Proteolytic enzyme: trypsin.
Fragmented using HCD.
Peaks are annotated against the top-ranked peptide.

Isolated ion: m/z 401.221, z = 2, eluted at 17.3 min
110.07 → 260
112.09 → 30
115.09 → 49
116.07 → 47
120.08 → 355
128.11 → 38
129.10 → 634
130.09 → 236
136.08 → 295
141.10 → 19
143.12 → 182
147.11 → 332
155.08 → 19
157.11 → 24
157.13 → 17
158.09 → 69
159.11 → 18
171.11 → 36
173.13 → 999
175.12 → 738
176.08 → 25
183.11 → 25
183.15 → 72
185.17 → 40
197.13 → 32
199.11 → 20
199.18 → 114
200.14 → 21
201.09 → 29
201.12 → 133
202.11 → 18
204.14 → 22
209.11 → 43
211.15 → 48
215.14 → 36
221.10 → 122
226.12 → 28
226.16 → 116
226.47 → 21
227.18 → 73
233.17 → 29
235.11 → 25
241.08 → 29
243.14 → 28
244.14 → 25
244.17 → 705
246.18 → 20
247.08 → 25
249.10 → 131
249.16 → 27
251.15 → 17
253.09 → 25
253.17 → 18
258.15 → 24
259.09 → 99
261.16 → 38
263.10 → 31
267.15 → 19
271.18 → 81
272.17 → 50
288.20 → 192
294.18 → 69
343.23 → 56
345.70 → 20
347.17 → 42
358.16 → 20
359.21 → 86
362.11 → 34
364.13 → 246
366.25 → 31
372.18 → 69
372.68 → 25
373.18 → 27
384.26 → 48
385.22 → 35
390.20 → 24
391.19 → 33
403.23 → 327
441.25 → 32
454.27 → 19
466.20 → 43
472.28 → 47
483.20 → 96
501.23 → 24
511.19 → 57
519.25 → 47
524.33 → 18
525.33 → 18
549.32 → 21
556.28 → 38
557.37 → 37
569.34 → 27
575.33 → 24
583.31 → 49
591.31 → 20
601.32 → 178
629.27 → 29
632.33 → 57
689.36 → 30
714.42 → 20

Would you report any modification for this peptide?
Nope.

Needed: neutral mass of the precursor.
The value is 800.427 Da, the product of (m/z − 1.00728) and 2.

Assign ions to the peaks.
ion	m/z
y1 +K	147.11
y2 +P	244.17
y3 +V	343.23
y4 +E	472.28
y5 +E	601.32
b2 +SL	201.12
y1-H2O	129.10
y1-NH3	130.09
y2-H2O	226.16
y4-H2O	454.27
y5-H2O	583.31
b2-H2O	183.11
a2	173.13
internal-EEV	358.16

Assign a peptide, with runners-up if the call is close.
SLEEVPK, 0.95; or SIEEVPK, 0.05
I/L variants: identical fragment masses.